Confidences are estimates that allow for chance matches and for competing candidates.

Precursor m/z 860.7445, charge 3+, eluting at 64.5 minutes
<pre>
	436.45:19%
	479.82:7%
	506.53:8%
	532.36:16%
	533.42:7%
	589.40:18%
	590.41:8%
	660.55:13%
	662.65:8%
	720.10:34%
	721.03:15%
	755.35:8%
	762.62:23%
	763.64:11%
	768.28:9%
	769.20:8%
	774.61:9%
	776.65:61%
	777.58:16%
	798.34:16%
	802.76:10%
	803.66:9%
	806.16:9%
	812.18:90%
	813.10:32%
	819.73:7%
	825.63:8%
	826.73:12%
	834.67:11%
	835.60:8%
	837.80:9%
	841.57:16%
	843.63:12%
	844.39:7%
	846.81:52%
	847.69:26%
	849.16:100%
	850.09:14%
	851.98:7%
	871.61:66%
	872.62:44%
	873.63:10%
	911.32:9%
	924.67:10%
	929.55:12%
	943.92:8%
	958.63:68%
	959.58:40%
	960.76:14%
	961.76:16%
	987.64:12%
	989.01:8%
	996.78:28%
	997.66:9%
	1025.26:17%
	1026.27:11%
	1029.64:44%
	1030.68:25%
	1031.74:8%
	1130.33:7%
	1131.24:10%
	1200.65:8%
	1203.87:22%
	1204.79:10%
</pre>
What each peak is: 532.36 = y4 | 589.40 = y5 | 660.55 = y6 | 774.61 = y7 | 871.61 = y8 | 436.45 = y8++ | 958.63 = y9 | 479.82 = y9++ | 1029.64 = y10 | 826.73 = y15++ | 929.55 = b8 | 662.65 = b11++ | 720.10 = b12++ | 776.65 = b13++ | 812.18 = b14++ | 996.78 = b18++ | 1025.26 = b19++ | 1130.33 = b21++ | 1203.87 = b22++ | 987.64 = b18-H2O++ | 533.42 = y4 M+1 | 590.41 = y5 M+1 | 872.62 = y8 M+1 | 959.58 = y9 M+1 | 1030.68 = y10 M+1
Likeliest peptide: EGLHYTEVC(+71.04)GYDIASPNAGPLFR
Posterior probability: 70%

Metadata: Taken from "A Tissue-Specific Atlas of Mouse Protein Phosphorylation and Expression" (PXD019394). Derived from Mus musculus. Part of a tissue atlas of mouse protein expression and phosphorylation across nine tissues. These runs hold brain protein expression profiled by GeLC-MS, with 12 gel slices, and testis phosphoproteome profiled by SCX fractionation and IMAC enrichment, with 12 fractions each injected twice. The sample: run type: fraction series; material: brain; extract: whole proteome, in-gel tryptic digest; fraction: 4. Digested with trypsin. Fragmentation was carried out by CID, with LTQ Orbitrap as the instrument. Low-resolution MS/MS; allow 0.5 m/z on fragment masses.